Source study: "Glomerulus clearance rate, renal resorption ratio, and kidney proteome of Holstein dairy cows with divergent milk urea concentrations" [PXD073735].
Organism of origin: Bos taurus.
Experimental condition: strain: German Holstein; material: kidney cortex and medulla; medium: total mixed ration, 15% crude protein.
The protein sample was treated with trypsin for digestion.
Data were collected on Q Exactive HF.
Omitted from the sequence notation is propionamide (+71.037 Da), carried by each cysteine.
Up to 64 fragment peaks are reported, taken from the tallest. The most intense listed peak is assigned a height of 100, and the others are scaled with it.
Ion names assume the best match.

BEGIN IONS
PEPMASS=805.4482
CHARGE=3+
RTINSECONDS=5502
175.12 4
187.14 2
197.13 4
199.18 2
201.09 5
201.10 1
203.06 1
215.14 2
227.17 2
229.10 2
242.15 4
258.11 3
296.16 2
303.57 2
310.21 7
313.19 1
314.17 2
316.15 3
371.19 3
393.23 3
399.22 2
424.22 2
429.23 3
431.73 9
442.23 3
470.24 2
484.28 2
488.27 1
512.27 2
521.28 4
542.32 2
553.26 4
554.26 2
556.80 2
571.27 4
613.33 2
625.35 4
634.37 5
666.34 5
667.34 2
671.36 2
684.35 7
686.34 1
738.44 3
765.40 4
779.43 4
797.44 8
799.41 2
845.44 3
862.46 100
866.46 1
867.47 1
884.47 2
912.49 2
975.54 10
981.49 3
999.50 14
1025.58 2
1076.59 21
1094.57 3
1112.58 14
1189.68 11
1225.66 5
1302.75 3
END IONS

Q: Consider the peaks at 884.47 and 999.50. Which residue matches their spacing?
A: A gap of 115.03 fits aspartate (D), residue mass 115.03.

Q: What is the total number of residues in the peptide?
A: Residues: 21.

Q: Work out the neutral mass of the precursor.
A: 2413.323 Da = 3 × (m/z − 1.00728).

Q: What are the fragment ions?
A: 175.12 y1 +R; 393.23 y3 +FA; 521.28 y4 +Q; 634.37 y5 +L; 765.40 y6 +M; 862.46 y7 +P; 431.73 y7^2+; 975.54 y8 +L; 488.27 y8^2+; 1076.59 y9 +T; 1189.68 y10 +I; 1302.75 y11 +I; 201.09 b2 +EA; 314.17 b3 +L; 442.23 b4 +Q; 571.27 b5 +E; 684.35 b6 +L; 797.44 b7 +L; 884.47 b8 +S; 999.50 b9 +D; 1112.58 b10 +I; 1225.66 b11 +I; 845.44 y7-NH3; 296.16 b3-H2O; 424.22 b4-H2O; 553.26 b5-H2O; 666.34 b6-H2O; 779.43 b7-H2O; 866.46 b8-H2O; 981.49 b9-H2O; 1094.57 b10-H2O; 187.14 internal IT-CO; 197.13 internal IT-H2O; 199.18 internal LL-CO; 201.10 internal PM-CO; 203.06 internal SD; 215.14 internal IT; 227.17 internal LL; 229.10 internal PM; 242.15 internal LQ; 258.11 internal QE; 313.19 internal ALQ; 316.15 internal LSD; 371.19 internal LQE; 429.23 internal LLSD; 470.24 internal PMLQ; 484.28 internal LQEL; 867.47 b8-H2O iso1

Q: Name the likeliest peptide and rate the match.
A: EALQELLSDIIITLPMLQFAR (confidence 99%)

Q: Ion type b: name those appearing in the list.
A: b2, b3, b4, b5, b6, b7, b8, b9, b10 and b11.

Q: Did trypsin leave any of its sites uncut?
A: Count: 0.

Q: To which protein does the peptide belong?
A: Carboxylic ester hydrolase (CES3, F1MI11), residues 409 to 429.

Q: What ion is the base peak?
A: m/z 862.46 represents y7, namely the last 7 residues (PMLQFAR), charge 1+.